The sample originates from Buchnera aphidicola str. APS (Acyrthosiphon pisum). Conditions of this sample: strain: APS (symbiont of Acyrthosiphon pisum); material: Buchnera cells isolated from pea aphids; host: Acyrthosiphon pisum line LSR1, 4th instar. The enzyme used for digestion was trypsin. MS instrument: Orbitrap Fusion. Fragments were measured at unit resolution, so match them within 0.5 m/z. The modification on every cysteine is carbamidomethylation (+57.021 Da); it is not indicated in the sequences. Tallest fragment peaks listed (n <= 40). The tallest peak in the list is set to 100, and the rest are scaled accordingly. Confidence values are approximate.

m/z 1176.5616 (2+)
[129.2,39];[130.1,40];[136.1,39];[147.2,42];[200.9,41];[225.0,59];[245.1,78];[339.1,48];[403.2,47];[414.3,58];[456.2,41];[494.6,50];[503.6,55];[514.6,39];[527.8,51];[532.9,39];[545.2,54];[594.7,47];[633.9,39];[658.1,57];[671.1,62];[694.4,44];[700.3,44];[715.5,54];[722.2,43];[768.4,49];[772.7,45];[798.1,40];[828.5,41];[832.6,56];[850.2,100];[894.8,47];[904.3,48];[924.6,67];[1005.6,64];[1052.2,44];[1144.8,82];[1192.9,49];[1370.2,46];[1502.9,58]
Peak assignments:
545.2: y4+
658.1: y5+
715.5: y6+
1502.9: y13+
245.1: b2+
403.2: b4+
722.2: b7+
850.2: b8+
136.1: imm. Y
Leading candidate: M[Oxidation]PSAVGYQPTLAEEM[Oxidation]GLLQER (0.90)
Modifications: oxidation on M1 and oxidation on M15
Molecular formula: C100H162N26O35S2
Precursor mass error: -2.2 ppm
Intensity explained: 26%
Bonds covered: 7 of 20
Source protein: ATP synthase subunit beta (atpD, P57124)
Residues whose order the peaks leave open: M1-P2, S3-A4, V5-Y7, P9-M15, L18-R21